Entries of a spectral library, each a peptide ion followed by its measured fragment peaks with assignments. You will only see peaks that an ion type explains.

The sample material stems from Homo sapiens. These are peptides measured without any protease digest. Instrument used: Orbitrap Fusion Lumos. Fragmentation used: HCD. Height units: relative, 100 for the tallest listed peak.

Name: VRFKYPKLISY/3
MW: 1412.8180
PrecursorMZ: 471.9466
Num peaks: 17
120.081 41 b2-NH3²⁺
136.076 100 Imm-Y
182.081 80 y1
226.155 16 int. PK
269.113 28 y2
338.700 27 b5-H2O²⁺
339.238 11 int. PKL
347.705 28 b5²⁺
460.279 15 b7²⁺
507.815 45 b8-H2O²⁺
516.822 29 b8²⁺
531.340 26 b4
573.363 26 b9²⁺
607.870 11 b10-H2O²⁺
616.880 49 b10²⁺
694.402 17 b5
720.429 17 y6
Confidence: 0.99

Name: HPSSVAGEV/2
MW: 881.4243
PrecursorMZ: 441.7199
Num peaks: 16
110.071 20 Imm-H
118.086 83 y1
159.076 17 int. GE-CO
187.071 60 int. GE
229.118 45 y2-H2O
235.119 100 b2
258.108 15 int. AGE
409.185 13 b4
490.240 30 b5-H2O
508.251 33 b5
579.288 39 b6
618.299 39 b7-H2O
636.310 81 b7
737.358 20 a8
747.342 62 b8-H2O
765.352 76 b8
Confidence: 0.99

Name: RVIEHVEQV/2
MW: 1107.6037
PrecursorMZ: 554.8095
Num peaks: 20
110.071 10 Imm-H
228.134 30 y2-H2O
229.118 34 y2-NH3
240.098 27 int. EQ-H2O
246.145 17 y2
258.108 11 int. EQ
318.185 75 b5²⁺
357.176 16 y3-H2O
358.159 8 y3-NH3
367.719 33 b6²⁺
432.240 95 b7²⁺
496.270 100 b8²⁺
498.304 26 b4
546.297 27 prec-NH3²⁺
607.366 8 a5
635.362 80 b5
706.436 34 a6
734.431 56 b6
835.479 14 a7
863.474 80 b7
Confidence: 0.99

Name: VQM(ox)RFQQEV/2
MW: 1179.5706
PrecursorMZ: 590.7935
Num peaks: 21
118.086 19 y1
120.081 19 Imm-F
211.108 28 b2-NH3
228.134 52 b2
229.118 63 y2-H2O
258.108 19 int. QE
357.178 26 y3-H2O
459.221 19 b7-NH3²⁺
467.732 57 b7²⁺
523.740 26 b8-NH3²⁺
532.252 29 b8²⁺
678.343 37 b5
778.404 16 a6
806.399 100 b6
870.461 35 b7-CH4SO
889.450 44 y7-CH4SO
906.462 18 a7
934.455 63 b7
936.431 21 y7-NH3
953.447 68 y7
1063.502 19 b8
Confidence: 0.99